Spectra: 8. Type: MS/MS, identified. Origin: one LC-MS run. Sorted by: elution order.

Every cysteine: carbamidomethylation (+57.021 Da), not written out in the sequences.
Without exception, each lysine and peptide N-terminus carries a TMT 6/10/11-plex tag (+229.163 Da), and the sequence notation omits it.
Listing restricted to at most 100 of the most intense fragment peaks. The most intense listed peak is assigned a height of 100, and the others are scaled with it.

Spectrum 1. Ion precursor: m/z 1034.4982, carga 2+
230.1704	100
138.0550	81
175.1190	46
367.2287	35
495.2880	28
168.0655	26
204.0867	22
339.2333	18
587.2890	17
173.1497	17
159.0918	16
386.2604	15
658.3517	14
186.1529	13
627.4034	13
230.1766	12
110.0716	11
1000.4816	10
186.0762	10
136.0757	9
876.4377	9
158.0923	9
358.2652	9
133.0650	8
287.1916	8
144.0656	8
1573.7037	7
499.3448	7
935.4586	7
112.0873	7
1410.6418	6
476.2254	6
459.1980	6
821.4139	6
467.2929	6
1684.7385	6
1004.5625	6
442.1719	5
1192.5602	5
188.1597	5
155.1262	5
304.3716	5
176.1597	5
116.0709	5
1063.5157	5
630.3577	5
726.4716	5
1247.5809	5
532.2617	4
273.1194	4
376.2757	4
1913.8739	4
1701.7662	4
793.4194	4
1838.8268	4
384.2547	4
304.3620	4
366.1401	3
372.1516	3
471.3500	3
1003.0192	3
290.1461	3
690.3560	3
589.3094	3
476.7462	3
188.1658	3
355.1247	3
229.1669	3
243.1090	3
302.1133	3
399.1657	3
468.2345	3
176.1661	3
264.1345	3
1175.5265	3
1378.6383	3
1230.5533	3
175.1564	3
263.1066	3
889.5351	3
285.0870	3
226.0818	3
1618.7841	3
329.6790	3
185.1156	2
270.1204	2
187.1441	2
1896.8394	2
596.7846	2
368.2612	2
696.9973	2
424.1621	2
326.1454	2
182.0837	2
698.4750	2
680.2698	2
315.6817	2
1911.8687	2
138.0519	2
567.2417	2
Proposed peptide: HQYYNQEWTLWDR
Certainty: secure, 99%
Precursor mass error: +0.8 ppm | Bond coverage: 12 of 12 | Protein's organism: Homo sapiens | Precursor neutral mass: 2066.982 Da | Order not fixed by the main ion series: none
Fragment annotation:
175.1190  y1
290.1461  y2
476.2254  y3
589.3094  y4
690.3560  y5
876.4377  y6
1247.5809  y9
1410.6418  y10
1573.7037  y11
1701.7662  y12
367.2287  b1
495.2880  b2
658.3517  b3
821.4139  b4
935.4586  b5
1063.5157  b6
532.2617  b6²⁺
1192.5602  b7
596.7846  b7²⁺
1378.6383  b8
158.0923  y1-NH3
273.1194  y2-NH3
459.1980  y3-NH3
1230.5533  y9-NH3
1684.7385  y12-NH3
1175.5265  b7-NH3
339.2333  a1
467.2929  a2
630.3577  a3
793.4194  a4
372.1516  NQE internal
110.0716  imm(H)
112.0873  imm(R-NH3)
136.0757  imm(Y)
159.0918  imm(W)
230.1704  cleaved tag

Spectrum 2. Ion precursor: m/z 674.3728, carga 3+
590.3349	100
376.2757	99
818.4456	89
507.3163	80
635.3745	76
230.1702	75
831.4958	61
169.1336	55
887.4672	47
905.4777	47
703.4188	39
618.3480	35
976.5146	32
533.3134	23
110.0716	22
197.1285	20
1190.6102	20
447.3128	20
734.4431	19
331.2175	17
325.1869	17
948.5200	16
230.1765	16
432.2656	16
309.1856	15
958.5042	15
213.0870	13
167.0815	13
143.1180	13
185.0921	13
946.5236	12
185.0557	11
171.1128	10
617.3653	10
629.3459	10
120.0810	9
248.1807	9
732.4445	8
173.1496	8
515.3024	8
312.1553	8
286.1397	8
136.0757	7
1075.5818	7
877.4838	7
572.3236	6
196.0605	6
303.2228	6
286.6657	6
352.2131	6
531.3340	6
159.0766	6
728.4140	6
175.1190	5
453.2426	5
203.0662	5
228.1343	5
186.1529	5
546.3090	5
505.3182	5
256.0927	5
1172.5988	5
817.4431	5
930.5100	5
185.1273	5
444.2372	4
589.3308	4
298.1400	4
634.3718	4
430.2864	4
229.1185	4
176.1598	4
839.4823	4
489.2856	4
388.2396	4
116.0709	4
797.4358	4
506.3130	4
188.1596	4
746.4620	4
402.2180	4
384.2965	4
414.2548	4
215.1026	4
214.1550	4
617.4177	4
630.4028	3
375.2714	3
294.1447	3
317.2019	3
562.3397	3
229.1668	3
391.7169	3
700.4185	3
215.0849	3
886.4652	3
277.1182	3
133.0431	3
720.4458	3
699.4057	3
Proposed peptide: TTTGLDSAVDPVQMK
Certainty: secure, 99%
Precursor mass error: +2.4 ppm | Bond coverage: 14 of 14 | Protein's organism: Homo sapiens | Precursor neutral mass: 2020.097 Da | Order not fixed by the main ion series: none
Fragment annotation:
376.2757  y1
507.3163  y2
635.3745  y3
734.4431  y4
831.4958  y5
946.5236  y6
331.2175  b1
432.2656  b2
533.3134  b3
590.3349  b4
703.4188  b5
818.4456  b6
905.4777  b7
976.5146  b8
1075.5818  b9
1190.6102  b10
617.3653  y3-H2O
618.3480  y3-NH3
414.2548  b2-H2O
515.3024  b3-H2O
572.3236  b4-H2O
887.4672  b7-H2O
958.5042  b8-H2O
1172.5988  b10-H2O
303.2228  a1
505.3182  a3
562.3397  a4
877.4838  a7
948.5200  a8
143.1180  GL-CO internal
159.0766  TG internal
169.1336  PV-CO internal
171.1128  GL internal
185.0557  DS-H2O internal
185.0921  DP-CO internal
197.1285  PV internal
203.0662  DS internal
213.0870  DP internal
215.1026  VD internal
228.1343  VQ internal
229.1185  LD internal
286.1397  GLD internal
312.1553  VDP internal
325.1869  PVQ internal
230.1702  cleaved tag
Apparently also in the isolation window: SITVTQDEGIRPSTTMEGLAK, 4+, precursor 673.87. Ions: b2 430.2864, y2 447.3128, b3 531.3340, y4 617.4177, b4 630.4028, y5 746.4620

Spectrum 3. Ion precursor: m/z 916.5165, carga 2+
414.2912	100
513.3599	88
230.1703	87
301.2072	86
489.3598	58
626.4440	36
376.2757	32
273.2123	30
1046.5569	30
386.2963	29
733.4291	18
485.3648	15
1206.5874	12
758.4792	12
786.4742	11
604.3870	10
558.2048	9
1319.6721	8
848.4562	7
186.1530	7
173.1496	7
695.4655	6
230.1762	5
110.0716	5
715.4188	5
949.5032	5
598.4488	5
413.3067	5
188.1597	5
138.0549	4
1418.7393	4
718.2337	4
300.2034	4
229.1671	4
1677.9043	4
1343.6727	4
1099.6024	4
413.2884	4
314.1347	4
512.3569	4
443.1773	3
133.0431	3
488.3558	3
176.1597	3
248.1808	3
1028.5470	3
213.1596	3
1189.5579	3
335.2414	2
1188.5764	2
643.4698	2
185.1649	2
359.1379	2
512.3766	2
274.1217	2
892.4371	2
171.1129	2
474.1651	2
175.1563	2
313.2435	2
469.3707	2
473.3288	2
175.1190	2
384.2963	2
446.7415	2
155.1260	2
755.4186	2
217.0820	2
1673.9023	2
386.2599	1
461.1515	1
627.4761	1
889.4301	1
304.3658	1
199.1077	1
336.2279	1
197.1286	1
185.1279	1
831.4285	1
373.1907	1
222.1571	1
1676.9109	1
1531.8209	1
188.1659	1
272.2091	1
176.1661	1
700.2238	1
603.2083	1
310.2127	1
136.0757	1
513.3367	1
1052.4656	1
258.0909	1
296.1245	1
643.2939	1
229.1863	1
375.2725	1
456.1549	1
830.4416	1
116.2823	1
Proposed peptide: AIVICPTDEDLK
Certainty: secure, 99%
Precursor mass error: +1.0 ppm | Bond coverage: 11 of 11 | Protein's organism: Homo sapiens | Precursor neutral mass: 1831.018 Da | Order not fixed by the main ion series: none
Fragment annotation:
376.2757  y1
489.3598  y2
604.3870  y3
733.4291  y4
848.4562  y5
949.5032  y6
1046.5569  y7
1206.5874  y8
1319.6721  y9
1418.7393  y10
1531.8209  y11
301.2072  b1
414.2912  b2
513.3599  b3
626.4440  b4
786.4742  b5
1099.6024  b8
1343.6727  b10
715.4188  y4-H2O
830.4416  y5-H2O
831.4285  y5-NH3
1028.5470  y7-H2O
1188.5764  y8-H2O
1189.5579  y8-NH3
273.2123  a1
386.2963  a2
485.3648  a3
598.4488  a4
758.4792  a5
171.1129  PT-CO internal
185.1649  IV-CO internal
199.1077  PT internal
213.1596  IV internal
217.0820  TD internal
258.0909  CP internal
274.1217  IC internal
296.1245  PTD-H2O internal
314.1347  PTD internal
359.1379  CPT internal
373.1907  VIC internal
443.1773  PTDE internal
461.1515  TDED internal
474.1651  CPTD internal
558.2048  PTDED internal
133.0431  imm(C(cam))
230.1703  cleaved tag

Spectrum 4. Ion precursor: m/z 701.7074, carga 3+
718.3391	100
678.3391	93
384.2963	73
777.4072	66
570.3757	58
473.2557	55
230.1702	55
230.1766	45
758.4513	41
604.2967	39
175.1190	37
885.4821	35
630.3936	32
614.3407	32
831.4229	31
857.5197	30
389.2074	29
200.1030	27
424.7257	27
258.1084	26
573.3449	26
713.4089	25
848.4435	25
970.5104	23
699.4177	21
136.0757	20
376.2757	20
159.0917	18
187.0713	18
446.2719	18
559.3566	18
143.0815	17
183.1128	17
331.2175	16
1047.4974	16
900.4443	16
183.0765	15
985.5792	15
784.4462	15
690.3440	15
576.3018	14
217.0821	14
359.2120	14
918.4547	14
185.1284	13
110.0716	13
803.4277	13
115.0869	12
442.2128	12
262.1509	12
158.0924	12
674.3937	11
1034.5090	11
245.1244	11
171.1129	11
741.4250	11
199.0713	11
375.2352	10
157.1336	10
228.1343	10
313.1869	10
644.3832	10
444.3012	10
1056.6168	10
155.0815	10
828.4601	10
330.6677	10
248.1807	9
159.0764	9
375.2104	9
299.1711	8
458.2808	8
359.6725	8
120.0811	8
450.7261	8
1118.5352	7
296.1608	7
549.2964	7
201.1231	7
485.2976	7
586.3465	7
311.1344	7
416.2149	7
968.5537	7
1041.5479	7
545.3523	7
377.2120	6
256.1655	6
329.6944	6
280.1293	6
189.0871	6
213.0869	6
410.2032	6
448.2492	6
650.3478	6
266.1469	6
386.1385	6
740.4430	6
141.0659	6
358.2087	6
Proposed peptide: ENMNLSEAQVQALALSR
Certainty: secure, 99%
Precursor mass error: +0.5 ppm | Bond coverage: 16 of 16 | Protein's organism: Homo sapiens | Precursor neutral mass: 2102.100 Da | Order not fixed by the main ion series: none
Fragment annotation:
175.1190  y1
262.1509  y2
375.2352  y3
446.2719  y4
559.3566  y5
630.3936  y6
758.4513  y7
857.5197  y8
985.5792  y9
1056.6168  y10
359.2120  b1
473.2557  b2
604.2967  b3
718.3391  b4
831.4229  b5
918.4547  b6
1047.4974  b7
1118.5352  b8
158.0924  y1-NH3
245.1244  y2-NH3
358.2087  y3-NH3
740.4430  y7-H2O
741.4250  y7-NH3
968.5537  y9-NH3
900.4443  b6-H2O
331.2175  a1
576.3018  a3
690.3440  a4
803.4277  a5
256.1655  ALA internal
299.1711  AQV internal
313.1869  QAL internal
230.1702  cleaved tag

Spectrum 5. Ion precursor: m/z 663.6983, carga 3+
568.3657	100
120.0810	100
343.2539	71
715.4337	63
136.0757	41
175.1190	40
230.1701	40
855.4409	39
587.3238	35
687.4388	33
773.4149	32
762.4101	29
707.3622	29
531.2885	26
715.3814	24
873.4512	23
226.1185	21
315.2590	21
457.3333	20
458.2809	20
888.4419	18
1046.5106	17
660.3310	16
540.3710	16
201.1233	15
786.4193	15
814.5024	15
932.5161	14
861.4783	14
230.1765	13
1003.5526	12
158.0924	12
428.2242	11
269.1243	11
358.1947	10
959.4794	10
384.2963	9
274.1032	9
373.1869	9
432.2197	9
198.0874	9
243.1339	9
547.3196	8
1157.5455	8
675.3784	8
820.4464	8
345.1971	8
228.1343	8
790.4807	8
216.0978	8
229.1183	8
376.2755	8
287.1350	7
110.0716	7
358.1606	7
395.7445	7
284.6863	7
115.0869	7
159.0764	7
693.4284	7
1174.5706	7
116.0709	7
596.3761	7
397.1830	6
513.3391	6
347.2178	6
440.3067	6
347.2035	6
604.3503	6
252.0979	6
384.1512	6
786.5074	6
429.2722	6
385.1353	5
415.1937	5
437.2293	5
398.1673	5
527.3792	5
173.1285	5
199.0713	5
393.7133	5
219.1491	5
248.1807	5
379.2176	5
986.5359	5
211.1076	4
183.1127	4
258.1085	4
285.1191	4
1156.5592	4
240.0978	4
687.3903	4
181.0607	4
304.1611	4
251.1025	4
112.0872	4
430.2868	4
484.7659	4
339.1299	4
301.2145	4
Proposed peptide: DIEQASLAAVSQSLATR
Certainty: secure, 99%
Precursor mass error: -0.5 ppm | Bond coverage: 14 of 16 | Protein's organism: Homo sapiens | Precursor neutral mass: 1988.073 Da | Order not fixed by the main ion series: S13-L14, A15-T16
Fragment annotation:
175.1190  y1
347.2035  y3
547.3196  y5
675.3784  y6
762.4101  y7
861.4783  y8
932.5161  y9
1003.5526  y10
345.1971  b1
458.2809  b2
587.3238  b3
715.3814  b4
786.4193  b5
873.4512  b6
986.5359  b7
158.0924  y1-NH3
855.4409  b6-H2O
430.2868  a2
687.3903  a4
269.1243  QAS-H2O internal
287.1350  QAS internal
112.0872  imm(R-NH3)
230.1701  cleaved tag
Apparently also in the isolation window: LPQFVQSADLEVQER, 3+, precursor 663.36. Ions: y2 304.1611, y3 432.2197, b2 440.3067, y4 531.2885, b3 568.3657, y5 660.3310, b4 715.4337, y6 773.4149, b5 814.5024, y7 888.4419, y8 959.4794, y9 1046.5106, y10 1174.5706

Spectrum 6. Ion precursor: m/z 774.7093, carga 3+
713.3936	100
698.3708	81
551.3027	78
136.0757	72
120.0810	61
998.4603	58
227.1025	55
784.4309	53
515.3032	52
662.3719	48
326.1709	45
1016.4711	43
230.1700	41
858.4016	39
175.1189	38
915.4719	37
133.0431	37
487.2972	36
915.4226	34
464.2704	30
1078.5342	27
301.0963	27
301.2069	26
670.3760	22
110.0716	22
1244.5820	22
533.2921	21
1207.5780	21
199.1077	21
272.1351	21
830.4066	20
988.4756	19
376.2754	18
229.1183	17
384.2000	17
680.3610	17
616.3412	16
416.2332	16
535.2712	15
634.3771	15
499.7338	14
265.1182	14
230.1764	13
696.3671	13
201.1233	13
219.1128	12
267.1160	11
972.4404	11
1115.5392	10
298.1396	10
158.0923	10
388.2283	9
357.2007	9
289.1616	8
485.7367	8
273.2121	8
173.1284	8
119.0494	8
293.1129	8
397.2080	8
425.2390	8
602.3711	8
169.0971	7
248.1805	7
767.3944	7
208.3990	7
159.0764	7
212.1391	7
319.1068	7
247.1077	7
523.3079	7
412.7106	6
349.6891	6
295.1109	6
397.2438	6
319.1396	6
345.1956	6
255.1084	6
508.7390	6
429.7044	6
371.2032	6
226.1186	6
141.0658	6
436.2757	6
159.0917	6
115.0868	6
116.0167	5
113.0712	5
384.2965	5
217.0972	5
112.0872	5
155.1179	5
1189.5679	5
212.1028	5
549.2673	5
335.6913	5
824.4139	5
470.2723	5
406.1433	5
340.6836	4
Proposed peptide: AYSFCGTVEYMAPEVVNR
Certainty: secure, 99%
Precursor mass error: +1.6 ppm | Bond coverage: 17 of 17 | Precursor neutral mass: 2321.106 Da | Order not fixed by the main ion series: none
Fragment annotation:
175.1189  y1
289.1616  y2
388.2283  y3
487.2972  y4
616.3412  y5
713.3936  y6
357.2007  y6²⁺
784.4309  y7
915.4719  y8
1078.5342  y9
1207.5780  y10
301.2069  b1
464.2704  b2
551.3027  b3
698.3708  b4
858.4016  b5
915.4226  b6
1016.4711  b7
1115.5392  b8
1244.5820  b9
158.0923  y1-NH3
272.1351  y2-NH3
371.2032  y3-NH3
470.2723  y4-NH3
696.3671  y6-NH3
1189.5679  y10-H2O
533.2921  b3-H2O
680.3610  b4-H2O
998.4603  b7-H2O
273.2121  a1
436.2757  a2
523.3079  a3
670.3760  a4
830.4066  a5
988.4756  a7
141.0658  GT-H2O internal
159.0764  GT internal
169.0971  AP internal
173.1284  TV-CO internal
199.1077  PE-CO internal
201.1233  TV internal
227.1025  PE internal
229.1183  VE internal
265.1182  EY-CO internal
267.1160  YM-CO internal
293.1129  EY internal
295.1109  YM internal
298.1396  APE internal
301.0963  CGT-H2O internal
319.1068  CGT internal
326.1709  PEV internal
397.2080  APEV internal
425.2390  PEVV internal
112.0872  imm(R-NH3)
120.0810  imm(F)
133.0431  imm(C(cam))
136.0757  imm(Y)
230.1700  cleaved tag

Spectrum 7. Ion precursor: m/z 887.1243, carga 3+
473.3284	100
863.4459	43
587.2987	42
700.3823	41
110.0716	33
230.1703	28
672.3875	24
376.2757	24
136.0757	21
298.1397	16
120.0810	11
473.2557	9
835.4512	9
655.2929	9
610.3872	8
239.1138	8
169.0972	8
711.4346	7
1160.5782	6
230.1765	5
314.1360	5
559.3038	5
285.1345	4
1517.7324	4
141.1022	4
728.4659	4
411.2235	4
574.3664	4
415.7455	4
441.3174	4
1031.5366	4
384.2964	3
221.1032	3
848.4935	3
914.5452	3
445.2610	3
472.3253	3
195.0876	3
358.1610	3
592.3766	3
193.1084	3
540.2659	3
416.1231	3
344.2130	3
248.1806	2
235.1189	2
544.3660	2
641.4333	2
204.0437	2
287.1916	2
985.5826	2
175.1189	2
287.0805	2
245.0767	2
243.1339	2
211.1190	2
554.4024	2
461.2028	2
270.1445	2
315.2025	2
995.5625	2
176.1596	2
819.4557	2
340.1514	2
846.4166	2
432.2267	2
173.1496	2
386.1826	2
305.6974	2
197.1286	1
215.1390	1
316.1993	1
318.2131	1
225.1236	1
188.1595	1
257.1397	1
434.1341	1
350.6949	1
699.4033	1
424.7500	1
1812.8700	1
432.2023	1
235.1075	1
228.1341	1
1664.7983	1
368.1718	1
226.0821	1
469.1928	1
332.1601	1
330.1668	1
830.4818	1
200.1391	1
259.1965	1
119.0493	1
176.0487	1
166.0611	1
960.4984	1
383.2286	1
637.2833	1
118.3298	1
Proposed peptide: GGENIYPAELEDFFHTHPK
Certainty: secure, 99%
Precursor mass error: +1.0 ppm | Bond coverage: 16 of 18 | Protein's organism: Homo sapiens | Precursor neutral mass: 2658.351 Da | Order not fixed by the main ion series: L10-D12
Fragment annotation:
376.2757  y1
473.3284  y2
610.3872  y3
305.6974  y3²⁺
711.4346  y4
848.4935  y5
424.7500  y5²⁺
995.5625  y6
287.1916  b1
344.2130  b2
473.2557  b3
587.2987  b4
700.3823  b5
863.4459  b6
960.4984  b7
1031.5366  b8
1160.5782  b9
1517.7324  b12
1664.7983  b13
592.3766  y3-H2O
830.4818  y5-H2O
415.7455  y5-H2O²⁺
846.4166  b6-NH3
259.1965  a1
445.2610  a3
559.3038  a4
672.3875  a5
835.4512  a6
141.1022  PA-CO internal
169.0972  PA internal
200.1391  NI-CO internal
211.1190  HT-CO internal
215.1390  EL-CO internal
221.1032  HT-H2O internal
225.1236  EL-H2O internal
228.1341  NI internal
235.1189  HP internal
239.1138  HT internal
243.1339  EL internal
245.0767  ED internal
257.1397  FH-CO internal
285.1345  FH internal
298.1397  PAE internal
332.1601  YPA internal
340.1514  LED-H2O internal
358.1610  LED internal
368.1718  FHT-H2O internal
386.1826  FHT internal
411.2235  PAEL internal
432.2023  FFH internal
461.2028  YPAE internal
540.2659  PAELE internal
655.2929  PAELED internal
110.0716  imm(H)
120.0810  imm(F)
136.0757  imm(Y)
230.1703  cleaved tag

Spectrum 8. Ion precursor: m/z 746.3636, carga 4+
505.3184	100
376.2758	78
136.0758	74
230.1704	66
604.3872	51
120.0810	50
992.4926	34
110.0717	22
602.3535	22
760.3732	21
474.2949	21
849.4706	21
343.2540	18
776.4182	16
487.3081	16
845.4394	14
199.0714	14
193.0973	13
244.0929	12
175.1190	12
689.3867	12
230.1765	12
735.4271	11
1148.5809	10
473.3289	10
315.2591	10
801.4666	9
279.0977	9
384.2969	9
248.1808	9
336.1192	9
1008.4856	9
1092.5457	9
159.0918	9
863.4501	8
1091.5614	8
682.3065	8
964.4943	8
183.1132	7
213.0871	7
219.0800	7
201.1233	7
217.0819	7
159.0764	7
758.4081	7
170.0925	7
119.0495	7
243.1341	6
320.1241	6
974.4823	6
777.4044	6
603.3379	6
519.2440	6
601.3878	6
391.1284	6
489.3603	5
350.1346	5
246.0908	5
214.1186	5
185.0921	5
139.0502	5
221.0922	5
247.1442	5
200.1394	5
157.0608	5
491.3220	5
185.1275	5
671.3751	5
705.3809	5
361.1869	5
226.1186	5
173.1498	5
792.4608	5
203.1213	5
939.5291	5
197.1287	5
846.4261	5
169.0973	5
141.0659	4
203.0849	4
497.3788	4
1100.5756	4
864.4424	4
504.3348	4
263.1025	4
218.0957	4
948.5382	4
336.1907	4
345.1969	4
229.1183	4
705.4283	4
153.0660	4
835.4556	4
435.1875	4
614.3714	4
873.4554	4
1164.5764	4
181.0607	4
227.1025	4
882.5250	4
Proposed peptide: IMQSSSEVGYDAM[+15.9949]AGDFVNMVEK
Certainty: secure, 99%
Precursor mass error: +0.9 ppm | Bond coverage: 15 of 22 | Protein's organism: Homo sapiens | Precursor neutral mass: 2981.425 Da | Order not fixed by the main ion series: Y10-F17
Fragment annotation:
376.2758  y1
505.3184  y2
604.3872  y3
735.4271  y4
849.4706  y5
948.5382  y6
343.2540  b1
474.2949  b2
602.3535  b3
689.3867  b4
776.4182  b5
863.4501  b6
992.4926  b7
1091.5614  b8
1148.5809  b9
487.3081  y2-H2O
671.3751  b4-H2O
758.4081  b5-H2O
845.4394  b6-H2O
846.4261  b6-NH3
974.4823  b7-H2O
315.2591  a1
835.4556  a6
964.4943  a7
193.0973  GY-CO internal
199.0714  SE-H2O internal
201.1233  EV-CO internal
214.1186  VN internal
217.0819  SE internal
218.0957  NM-CO internal
219.0800  AM[+15.9949] internal
221.0922  GY internal
229.1183  EV internal
244.0929  AGD internal
246.0908  NM internal
247.1442  FV internal
263.1025  DF internal
279.0977  YD internal
320.1241  GDF internal
336.1192  GYD internal
350.1346  YDA internal
361.1869  FVN internal
391.1284  M[+15.9949]AGD internal
435.1875  VGYD internal
120.0810  imm(F)
136.0758  imm(Y)
230.1704  cleaved tag

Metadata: The origin of the sample is Homo sapiens. Recorded for this sample: run type: fraction series; material: cells; fraction: 4. The proteins were cleaved with trypsin. Instrument: Q Exactive HF (fragmentation by HCD).